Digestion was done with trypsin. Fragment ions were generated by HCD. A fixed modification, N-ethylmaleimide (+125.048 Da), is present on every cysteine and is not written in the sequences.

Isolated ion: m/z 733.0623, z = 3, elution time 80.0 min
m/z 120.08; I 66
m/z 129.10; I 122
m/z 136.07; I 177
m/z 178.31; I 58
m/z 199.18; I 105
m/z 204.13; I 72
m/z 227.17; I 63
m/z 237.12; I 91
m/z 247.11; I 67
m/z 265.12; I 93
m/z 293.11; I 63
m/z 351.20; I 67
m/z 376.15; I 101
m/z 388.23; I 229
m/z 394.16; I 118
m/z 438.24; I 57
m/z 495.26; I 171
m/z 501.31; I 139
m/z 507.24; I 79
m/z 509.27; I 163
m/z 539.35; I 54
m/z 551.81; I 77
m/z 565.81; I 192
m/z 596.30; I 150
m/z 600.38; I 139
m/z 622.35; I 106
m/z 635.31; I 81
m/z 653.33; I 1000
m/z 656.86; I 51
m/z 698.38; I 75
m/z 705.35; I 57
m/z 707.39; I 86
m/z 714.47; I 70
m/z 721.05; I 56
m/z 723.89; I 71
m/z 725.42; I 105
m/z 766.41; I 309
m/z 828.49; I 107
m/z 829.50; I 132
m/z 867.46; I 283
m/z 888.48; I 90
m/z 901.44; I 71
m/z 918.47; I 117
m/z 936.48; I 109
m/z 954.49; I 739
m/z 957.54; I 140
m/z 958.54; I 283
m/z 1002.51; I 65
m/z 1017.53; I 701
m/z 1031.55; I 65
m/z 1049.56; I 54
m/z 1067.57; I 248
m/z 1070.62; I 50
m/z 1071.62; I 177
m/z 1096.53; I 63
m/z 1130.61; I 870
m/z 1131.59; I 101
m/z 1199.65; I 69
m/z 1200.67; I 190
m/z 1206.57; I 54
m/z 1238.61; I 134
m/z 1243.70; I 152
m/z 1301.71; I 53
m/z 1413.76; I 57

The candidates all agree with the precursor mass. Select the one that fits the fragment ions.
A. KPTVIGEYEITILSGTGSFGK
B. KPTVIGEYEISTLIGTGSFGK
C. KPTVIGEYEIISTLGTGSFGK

C. Matched b and y ions per candidate: 14 for A, 15 for B and 19 for C.

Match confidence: near certain
Fragment annotation: {"120.08": "F immonium", "129.10": "y1-H2O", "136.07": "Y immonium", "199.18": "int(II-CO)", "204.13": "y2", "227.17": "int(II)", "265.12": "int(EY-CO)", "293.11": "int(EY)", "351.20": "y3", "438.24": "y4", "495.26": "y5", "509.27": "b9^2", "539.35": "b5", "565.81": "b10^2", "596.30": "y6", "622.35": "b11^2", "635.31": "y7-H2O", "653.33": "y7", "656.86": "b12-H2O^2", "707.39": "b13-H2O^2", "725.42": "b7", "766.41": "y8", "867.46": "y9", "888.48": "b8", "936.48": "y10-H2O", "954.49": "y10", "1017.53": "b9", "1049.56": "y11-H2O", "1067.57": "y11", "1130.61": "b10", "1243.70": "b11", "1413.76": "b13-H2O"}